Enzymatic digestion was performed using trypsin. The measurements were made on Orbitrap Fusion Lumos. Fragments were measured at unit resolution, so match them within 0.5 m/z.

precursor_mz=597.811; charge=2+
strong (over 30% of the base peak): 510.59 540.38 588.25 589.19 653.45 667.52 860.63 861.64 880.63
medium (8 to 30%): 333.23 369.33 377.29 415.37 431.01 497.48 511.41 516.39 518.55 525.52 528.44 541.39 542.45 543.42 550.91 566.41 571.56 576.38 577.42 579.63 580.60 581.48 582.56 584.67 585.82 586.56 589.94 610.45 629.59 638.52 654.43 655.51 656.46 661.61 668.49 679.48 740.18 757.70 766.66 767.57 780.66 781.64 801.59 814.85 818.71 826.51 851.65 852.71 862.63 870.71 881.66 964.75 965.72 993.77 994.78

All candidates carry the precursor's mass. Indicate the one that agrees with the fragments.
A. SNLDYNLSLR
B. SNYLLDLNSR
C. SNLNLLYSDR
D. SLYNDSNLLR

SNLNLLYSDR, choice C.

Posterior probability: 99%
Interpreted peaks:
  589.19 precursor-H2O^2+
  540.38 y4
  653.45 y5
  880.63 y7
  542.45 b5
  655.51 b6
  766.66 y6
  993.77 y8
  638.52 b6-NH3
  377.29 y3
  654.43 y5 iso1
  541.39 y4 iso1
  497.48 y8^2+
  801.59 b7-NH3
  881.66 y7 iso1
  994.78 y8 iso1
  543.42 b5 iso1